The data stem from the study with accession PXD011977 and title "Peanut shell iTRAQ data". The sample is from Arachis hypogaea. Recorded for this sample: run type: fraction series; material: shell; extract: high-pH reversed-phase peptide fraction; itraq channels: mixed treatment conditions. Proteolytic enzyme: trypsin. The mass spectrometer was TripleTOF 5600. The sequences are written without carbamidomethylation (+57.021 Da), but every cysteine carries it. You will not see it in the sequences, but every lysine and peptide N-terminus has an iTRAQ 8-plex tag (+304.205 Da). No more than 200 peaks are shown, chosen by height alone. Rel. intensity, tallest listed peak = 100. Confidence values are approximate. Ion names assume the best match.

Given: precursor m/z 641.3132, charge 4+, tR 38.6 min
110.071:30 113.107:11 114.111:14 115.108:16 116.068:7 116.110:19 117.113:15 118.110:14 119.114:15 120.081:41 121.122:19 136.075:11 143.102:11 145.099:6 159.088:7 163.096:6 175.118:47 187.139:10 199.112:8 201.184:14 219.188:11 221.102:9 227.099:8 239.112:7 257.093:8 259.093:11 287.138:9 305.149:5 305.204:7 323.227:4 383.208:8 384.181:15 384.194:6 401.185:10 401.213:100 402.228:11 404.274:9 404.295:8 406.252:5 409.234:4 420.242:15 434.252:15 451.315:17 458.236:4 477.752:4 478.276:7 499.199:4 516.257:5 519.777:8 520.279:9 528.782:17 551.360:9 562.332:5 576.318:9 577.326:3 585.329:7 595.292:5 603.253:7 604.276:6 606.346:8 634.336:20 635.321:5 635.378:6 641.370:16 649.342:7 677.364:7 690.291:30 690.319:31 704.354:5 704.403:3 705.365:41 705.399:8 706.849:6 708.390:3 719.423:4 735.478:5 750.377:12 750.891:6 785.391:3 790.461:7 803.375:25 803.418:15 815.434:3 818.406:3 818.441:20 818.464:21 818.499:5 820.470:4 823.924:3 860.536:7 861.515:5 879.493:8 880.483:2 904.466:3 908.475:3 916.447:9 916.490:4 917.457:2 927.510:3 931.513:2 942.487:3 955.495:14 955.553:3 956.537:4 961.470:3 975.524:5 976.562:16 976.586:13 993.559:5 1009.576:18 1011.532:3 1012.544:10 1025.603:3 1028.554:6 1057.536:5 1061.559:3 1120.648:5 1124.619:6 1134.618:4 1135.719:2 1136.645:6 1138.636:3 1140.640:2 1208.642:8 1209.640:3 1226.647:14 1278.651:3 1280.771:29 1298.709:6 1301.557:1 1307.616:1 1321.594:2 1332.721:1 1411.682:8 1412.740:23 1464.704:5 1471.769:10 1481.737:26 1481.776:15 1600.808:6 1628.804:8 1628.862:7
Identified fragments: 175.118: y1 +R, 401.213: y3 +PE, 516.257: y4 +D, 603.253: y5 +S, 690.319: y6 +S, 803.375: y7 +L, 916.490: y8 +L, 434.252: b1 +E, 634.336: b3 +AE, 705.365: b4 +A, 818.464: b5 +I, 955.495: b6 +H, 478.276: b6++, 528.782: b7++ +T, 585.329: b8++ +L, 1226.647: b9 +G, 649.342: b10++ +A, 1412.740: b11 +D, 706.849: b11++, 750.377: b12++ +S, 823.924: b13++ +F, 880.483: b14++ +L, 287.138: y2-NH3, 383.208: y3-H2O, 384.181: y3-NH3, 499.199: y4-NH3, 785.391: y7-H2O, 519.777: b7-H2O++, 576.318: b8-H2O++, 1208.642: b9-H2O, 1481.737: b12-H2O, 1628.804: b13-H2O, 406.252: a1, 606.346: a3, 790.461: a5, 927.510: a6, 221.102: int(HT-H2O), 227.099: int(PE), 239.112: int(HT), 110.071: imm(H), 113.107: tag reporter, 114.111: tag reporter, 115.108: tag reporter, 116.110: tag reporter, 117.113: tag reporter, 118.110: tag reporter, 119.114: tag reporter, 121.122: tag reporter, 520.279: b7-H2O++ iso1, 750.891: b12++ iso1, 1209.640: b9-H2O iso1
Suggested sequence: EAEAIHTLGADSFLLSSDPER (confidence 0.99)
Modified residues: only the fixed ones | Chemical formula: C104[13C]7H176N29[15N]O39 | Calculated monoisotopic mass: 2561.2916 Da | Share of listed intensity explained: 52% | Bonds covered: 18 of 20 | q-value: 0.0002 | Observed mass: 2561.224 Da | Residues whose order the peaks leave open: A2-E3, P19-E20